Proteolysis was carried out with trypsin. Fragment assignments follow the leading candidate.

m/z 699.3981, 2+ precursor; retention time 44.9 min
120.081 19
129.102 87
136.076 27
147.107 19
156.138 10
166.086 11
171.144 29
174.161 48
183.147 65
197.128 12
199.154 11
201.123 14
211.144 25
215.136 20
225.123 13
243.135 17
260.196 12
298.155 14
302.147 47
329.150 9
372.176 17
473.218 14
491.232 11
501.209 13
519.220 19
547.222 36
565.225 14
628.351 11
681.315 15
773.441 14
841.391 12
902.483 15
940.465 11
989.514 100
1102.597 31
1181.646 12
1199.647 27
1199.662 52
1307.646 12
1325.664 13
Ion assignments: 129.102 (y1-H2O), 260.196 (y2), 773.441 (y7), 902.483 (y8), 989.514 (y9), 1102.597 (y10), 1181.646 (y11-H2O), 1199.647 (y11)
Interpretation: VVPLSEGDIEVLK - 99%
Modifications: none; Intensity explained: 31%; Neutral mass: 1396.782 Da; Order not shown by the fragments: G7-V11, L12-K13